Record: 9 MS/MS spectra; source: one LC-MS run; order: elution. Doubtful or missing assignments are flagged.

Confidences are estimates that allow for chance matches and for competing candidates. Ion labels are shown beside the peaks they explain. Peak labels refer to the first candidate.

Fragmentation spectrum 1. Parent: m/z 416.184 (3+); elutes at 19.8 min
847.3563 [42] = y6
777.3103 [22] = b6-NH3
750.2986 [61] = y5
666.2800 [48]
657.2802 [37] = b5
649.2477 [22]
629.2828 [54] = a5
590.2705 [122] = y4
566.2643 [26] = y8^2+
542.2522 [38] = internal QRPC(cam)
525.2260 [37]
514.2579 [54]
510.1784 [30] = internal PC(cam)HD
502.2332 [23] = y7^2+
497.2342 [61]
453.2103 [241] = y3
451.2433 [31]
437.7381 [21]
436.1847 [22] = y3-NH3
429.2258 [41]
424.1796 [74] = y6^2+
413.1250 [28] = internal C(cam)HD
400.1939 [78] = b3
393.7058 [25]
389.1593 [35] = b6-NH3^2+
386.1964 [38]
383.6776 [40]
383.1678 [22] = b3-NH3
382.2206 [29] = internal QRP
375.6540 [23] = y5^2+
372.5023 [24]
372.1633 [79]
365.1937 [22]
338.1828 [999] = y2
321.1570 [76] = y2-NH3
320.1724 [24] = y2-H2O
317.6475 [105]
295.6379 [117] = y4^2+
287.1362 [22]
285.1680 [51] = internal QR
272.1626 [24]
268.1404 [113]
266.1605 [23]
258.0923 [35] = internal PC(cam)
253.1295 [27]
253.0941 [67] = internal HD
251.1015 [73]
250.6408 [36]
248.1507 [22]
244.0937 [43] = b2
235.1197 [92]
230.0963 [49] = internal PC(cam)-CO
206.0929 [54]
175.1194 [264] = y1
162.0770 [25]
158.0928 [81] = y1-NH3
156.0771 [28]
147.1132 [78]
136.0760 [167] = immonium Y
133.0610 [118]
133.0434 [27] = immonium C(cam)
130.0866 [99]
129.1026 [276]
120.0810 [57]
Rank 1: DQRPC(cam)HDYR
Match confidence: almost certain
Molecular formula: C50H75N19O17S
Cleavages seen: 8 of 8
Order not shown by the fragments: none

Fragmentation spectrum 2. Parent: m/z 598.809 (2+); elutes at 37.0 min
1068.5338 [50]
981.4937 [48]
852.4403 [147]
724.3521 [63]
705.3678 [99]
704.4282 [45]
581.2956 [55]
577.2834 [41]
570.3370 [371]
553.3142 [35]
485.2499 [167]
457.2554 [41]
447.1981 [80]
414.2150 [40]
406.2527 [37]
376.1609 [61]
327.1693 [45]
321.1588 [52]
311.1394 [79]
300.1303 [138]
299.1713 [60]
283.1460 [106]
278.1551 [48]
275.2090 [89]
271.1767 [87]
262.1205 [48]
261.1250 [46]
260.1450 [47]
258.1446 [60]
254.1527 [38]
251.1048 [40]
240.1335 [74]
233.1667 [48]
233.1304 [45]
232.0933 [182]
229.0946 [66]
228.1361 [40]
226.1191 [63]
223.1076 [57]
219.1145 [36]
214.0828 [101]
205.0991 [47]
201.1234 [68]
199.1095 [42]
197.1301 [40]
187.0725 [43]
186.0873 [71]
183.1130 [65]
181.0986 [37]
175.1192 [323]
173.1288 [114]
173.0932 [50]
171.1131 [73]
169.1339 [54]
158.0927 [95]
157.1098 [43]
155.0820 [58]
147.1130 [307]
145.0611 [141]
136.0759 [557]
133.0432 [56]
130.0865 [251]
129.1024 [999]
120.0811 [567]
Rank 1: none found

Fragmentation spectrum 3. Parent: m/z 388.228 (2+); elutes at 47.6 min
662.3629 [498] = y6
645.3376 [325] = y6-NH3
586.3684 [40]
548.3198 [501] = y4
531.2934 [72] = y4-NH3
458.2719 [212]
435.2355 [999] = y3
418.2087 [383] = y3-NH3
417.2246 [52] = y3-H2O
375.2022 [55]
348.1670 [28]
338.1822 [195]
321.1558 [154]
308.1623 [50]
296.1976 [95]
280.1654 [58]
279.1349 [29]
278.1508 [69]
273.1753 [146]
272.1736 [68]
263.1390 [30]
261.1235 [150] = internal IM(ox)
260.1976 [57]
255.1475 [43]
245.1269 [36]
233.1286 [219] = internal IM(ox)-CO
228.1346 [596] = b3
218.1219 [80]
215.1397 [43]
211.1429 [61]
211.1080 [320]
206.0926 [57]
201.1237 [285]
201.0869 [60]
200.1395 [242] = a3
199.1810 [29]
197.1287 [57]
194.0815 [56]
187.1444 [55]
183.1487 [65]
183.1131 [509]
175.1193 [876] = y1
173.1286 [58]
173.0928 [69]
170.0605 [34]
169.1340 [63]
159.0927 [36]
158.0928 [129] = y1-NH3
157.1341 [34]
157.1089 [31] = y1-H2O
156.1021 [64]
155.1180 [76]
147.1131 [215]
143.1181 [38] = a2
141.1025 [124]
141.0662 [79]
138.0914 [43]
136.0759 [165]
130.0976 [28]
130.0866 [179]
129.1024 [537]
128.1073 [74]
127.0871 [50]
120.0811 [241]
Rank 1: LGGIM(ox)LR
Match confidence: highly likely
Molecular formula: C33H62N10O9S
Cleavages seen: 4 of 6
Order not shown by the fragments: M5-L6

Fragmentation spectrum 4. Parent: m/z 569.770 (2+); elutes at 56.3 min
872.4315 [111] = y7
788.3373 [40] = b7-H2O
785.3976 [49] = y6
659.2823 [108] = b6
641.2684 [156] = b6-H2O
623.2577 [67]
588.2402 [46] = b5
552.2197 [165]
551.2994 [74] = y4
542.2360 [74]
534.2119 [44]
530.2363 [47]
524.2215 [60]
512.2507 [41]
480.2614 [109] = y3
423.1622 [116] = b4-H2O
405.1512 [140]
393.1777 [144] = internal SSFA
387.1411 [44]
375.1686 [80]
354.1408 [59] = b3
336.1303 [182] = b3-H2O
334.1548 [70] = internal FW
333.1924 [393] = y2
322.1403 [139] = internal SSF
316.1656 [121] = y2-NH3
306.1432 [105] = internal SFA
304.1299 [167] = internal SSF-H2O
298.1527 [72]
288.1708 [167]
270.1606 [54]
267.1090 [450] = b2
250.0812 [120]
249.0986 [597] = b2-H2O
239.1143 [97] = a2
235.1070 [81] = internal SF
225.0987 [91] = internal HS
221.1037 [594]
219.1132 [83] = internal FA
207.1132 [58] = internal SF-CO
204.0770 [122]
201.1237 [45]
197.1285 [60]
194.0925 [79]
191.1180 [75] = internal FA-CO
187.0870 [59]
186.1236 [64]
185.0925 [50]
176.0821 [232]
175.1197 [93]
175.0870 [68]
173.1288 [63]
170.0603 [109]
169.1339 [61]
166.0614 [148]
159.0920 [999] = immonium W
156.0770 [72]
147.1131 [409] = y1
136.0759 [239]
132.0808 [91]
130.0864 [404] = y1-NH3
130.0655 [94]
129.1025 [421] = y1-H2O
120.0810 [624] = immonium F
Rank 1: EHSSFAFWK
Match confidence: almost certain
Molecular formula: C55H71N13O14
Cleavages seen: 6 of 8
Order not shown by the fragments: E1-H2, S4-F5

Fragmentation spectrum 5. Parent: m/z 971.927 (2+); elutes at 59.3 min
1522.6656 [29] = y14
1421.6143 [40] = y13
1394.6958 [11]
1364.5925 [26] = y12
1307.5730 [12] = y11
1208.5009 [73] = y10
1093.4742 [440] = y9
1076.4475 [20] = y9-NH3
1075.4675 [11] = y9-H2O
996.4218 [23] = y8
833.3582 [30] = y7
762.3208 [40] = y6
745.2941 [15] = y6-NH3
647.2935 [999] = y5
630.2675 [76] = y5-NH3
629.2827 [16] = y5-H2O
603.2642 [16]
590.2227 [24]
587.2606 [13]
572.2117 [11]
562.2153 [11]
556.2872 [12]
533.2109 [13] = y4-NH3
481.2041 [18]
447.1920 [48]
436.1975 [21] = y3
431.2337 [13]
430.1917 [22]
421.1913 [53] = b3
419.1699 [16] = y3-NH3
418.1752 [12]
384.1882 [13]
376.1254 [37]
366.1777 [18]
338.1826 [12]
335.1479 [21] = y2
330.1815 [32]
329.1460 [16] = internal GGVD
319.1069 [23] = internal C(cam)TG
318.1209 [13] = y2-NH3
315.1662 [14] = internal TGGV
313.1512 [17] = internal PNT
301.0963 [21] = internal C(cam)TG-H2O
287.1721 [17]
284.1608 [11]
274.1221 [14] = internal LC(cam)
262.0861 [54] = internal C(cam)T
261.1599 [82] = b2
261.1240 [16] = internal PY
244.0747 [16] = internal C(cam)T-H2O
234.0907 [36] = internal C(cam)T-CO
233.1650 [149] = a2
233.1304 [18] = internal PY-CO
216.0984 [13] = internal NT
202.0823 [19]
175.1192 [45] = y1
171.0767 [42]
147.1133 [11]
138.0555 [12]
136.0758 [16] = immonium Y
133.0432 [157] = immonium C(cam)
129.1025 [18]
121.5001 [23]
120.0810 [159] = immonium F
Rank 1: FLC(cam)TGGVDPYADPNTC(cam)R
Match confidence: almost certain
Molecular formula: C82H123N23O28S2
Cleavages seen: 14 of 16
Order not shown by the fragments: F1-L2, P13-N14

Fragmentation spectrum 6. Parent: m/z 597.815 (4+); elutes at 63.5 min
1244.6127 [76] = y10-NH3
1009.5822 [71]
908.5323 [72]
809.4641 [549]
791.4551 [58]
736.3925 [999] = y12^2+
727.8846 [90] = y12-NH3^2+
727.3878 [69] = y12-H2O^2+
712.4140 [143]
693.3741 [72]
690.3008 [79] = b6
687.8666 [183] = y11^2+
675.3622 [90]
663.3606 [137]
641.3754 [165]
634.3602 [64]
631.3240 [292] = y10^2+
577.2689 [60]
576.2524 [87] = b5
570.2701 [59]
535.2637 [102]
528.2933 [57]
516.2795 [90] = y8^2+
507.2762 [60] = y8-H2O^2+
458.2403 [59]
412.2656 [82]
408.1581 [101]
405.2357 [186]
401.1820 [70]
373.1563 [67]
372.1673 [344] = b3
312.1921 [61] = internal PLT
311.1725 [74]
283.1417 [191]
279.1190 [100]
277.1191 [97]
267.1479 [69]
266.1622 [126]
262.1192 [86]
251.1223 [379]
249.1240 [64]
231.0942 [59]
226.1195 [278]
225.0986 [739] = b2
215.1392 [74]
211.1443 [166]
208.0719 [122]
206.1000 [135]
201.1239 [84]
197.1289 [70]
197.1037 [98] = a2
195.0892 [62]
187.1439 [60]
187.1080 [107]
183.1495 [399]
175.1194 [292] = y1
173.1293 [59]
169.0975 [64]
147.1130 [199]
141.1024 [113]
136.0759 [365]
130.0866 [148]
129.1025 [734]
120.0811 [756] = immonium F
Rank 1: SHFFGNKVPLTEEEELLSRR
Match confidence: highly likely
Molecular formula: C106H166N30O33
Cleavages seen: 9 of 19
Order not shown by the fragments: S1-H2, F4-G5, K7-V8, T11-E12, E13-R19

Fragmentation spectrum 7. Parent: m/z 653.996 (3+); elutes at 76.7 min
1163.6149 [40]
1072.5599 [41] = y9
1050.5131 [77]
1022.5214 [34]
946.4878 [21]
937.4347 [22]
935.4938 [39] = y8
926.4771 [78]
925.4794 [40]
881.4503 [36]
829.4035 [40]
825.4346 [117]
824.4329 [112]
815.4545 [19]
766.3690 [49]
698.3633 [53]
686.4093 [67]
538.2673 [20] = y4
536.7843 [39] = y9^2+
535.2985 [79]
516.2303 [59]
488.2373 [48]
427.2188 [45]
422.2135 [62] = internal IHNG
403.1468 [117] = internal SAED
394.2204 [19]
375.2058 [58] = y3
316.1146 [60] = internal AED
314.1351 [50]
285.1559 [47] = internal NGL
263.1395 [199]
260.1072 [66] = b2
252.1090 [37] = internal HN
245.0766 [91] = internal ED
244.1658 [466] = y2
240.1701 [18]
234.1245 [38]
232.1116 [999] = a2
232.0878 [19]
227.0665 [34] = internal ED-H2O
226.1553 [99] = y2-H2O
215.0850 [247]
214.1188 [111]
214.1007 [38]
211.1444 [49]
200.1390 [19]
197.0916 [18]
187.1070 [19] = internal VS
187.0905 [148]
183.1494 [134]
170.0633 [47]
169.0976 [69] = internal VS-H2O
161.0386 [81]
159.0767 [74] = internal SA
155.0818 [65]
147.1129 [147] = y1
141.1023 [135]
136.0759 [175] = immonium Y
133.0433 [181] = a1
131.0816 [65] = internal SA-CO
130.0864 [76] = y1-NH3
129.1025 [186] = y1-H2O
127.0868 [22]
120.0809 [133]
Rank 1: C(cam)VSAEDIIHNGLIYMPK
Match confidence: highly likely
Molecular formula: C86H138N22O26S2
Cleavages seen: 7 of 16
Order not shown by the fragments: C1-V2, S3-I8, N10-I13

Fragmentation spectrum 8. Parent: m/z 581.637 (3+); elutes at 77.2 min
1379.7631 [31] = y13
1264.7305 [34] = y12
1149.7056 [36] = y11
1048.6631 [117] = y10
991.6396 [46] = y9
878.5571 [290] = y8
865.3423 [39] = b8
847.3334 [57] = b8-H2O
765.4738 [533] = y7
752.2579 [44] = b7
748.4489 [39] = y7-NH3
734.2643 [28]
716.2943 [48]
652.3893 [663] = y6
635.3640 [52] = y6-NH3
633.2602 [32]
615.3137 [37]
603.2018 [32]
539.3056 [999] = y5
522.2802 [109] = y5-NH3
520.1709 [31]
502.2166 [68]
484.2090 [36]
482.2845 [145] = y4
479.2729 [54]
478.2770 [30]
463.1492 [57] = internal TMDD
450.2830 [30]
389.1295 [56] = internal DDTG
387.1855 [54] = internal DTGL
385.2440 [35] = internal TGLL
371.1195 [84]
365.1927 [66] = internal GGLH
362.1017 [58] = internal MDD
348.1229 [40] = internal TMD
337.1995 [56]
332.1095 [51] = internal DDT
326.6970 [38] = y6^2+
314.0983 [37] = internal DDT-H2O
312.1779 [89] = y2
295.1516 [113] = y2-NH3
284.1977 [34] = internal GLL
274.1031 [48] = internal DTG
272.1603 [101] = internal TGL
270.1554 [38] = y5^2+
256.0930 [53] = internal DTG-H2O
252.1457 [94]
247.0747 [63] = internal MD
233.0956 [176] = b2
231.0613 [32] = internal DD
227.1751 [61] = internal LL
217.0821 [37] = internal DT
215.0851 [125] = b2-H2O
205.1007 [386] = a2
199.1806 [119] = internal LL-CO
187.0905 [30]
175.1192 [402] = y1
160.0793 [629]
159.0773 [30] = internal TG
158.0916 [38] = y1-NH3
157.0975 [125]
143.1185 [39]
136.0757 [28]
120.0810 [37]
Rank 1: MTMDDTGLLLIGGLHR
Match confidence: almost certain
Molecular formula: C74H127N21O23S2
Cleavages seen: 13 of 15
Order not shown by the fragments: M1-T2, G13-L14

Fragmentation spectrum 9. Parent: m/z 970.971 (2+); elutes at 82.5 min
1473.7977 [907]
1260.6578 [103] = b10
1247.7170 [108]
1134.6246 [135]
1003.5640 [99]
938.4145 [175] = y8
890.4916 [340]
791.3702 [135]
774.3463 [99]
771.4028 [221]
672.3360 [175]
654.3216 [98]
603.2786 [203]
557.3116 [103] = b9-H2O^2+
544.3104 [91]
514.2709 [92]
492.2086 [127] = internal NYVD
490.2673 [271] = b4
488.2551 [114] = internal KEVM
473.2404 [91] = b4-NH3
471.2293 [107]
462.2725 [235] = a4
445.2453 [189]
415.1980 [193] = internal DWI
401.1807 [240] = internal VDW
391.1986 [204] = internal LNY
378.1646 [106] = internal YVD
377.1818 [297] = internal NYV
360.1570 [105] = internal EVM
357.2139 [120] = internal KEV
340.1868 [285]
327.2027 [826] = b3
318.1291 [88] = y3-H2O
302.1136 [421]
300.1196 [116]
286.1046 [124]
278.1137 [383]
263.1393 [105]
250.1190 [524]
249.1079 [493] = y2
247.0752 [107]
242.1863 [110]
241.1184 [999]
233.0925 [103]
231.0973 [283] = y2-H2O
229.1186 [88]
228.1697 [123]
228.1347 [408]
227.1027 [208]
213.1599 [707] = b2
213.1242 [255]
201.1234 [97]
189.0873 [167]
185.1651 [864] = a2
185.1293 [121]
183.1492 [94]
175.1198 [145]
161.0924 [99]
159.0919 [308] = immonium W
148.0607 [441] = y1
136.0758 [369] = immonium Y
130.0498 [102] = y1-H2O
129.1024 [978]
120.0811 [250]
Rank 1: VLNYVDWIKEVMDSTE
Match confidence: highly likely
Molecular formula: C87H133N19O29S
Cleavages seen: 7 of 15
Order not shown by the fragments: V1-L2, V5-I8, K9-E10, V11-S14

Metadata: Proteolytic enzyme: trypsin. MS/MS on Q Exactive, fragmentation by HCD.